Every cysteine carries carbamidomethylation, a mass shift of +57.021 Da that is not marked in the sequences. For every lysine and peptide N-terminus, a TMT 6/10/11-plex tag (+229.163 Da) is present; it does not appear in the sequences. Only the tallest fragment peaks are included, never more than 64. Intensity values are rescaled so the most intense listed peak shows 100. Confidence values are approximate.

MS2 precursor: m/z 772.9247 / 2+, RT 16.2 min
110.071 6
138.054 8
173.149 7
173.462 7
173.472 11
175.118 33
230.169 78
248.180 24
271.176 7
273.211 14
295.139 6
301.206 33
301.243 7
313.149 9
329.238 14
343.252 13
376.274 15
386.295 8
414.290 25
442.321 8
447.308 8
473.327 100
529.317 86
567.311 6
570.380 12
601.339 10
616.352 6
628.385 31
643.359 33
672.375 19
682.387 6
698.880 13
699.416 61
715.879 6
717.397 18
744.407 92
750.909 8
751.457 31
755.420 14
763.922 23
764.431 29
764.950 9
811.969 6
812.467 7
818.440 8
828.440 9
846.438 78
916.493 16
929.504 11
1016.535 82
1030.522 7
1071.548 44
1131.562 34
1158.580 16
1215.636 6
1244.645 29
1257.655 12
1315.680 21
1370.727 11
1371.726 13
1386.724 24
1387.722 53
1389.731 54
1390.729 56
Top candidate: AIDSTEPSQVIR [near certain]
Mods: only the fixed ones
Molecular formula: C63[13C]4H114N17[15N]O23
Theoretical neutral mass: 1543.8409 Da
Intensity explained: 46%
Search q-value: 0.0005
From protein: E3 ubiquitin-protein ligase PEP5 (CTHT_0015500, G0S204)
Location: 411-422
Protein's organism: Chaetomium thermophilum
Neutral mass: 1543.835 Da
Order taken from the database: P7-S8
Marked peaks:
  529.317 b3
  1016.535 y9
  846.438 b6
  230.169 intact tag
  699.416 y6
  1131.562 y10
  301.206 b1
  175.118 y1
  1244.645 y11
  414.290 b2
  763.922 precursor-H2O++
  717.397 b5
  1158.580 b9
  273.211 a1
  1371.726 b11 iso1
  1257.655 b10
  1370.727 b11
  929.504 y8
  313.149 internal-PSQ
  818.440 a6
  386.295 a2
  1030.522 b8
  271.176 y2-NH3
  682.387 y6-NH3
  295.139 internal-PSQ-H2O
  616.352 b4
Looks chimeric with: VLADGPSSDPK, 2+, precursor 772.44. Ions: y1 376.274, b2 442.321, y2 473.327, b4 628.385, y7 916.493, b9 1071.548, y10 1215.636

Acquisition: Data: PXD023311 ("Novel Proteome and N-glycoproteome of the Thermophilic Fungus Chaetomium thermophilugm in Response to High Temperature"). Sample origin: Thermochaetoides thermophila. The sample: strain: CGMCC 3.17990; material: mycelium; medium: CCM medium; time: 3 days growth; temperature: 30, 50 and 55 °C mixed in one TMT set; fraction: 11. The proteins had been digested by trypsin. Precursors were fragmented using HCD; instrument: Q Exactive Plus.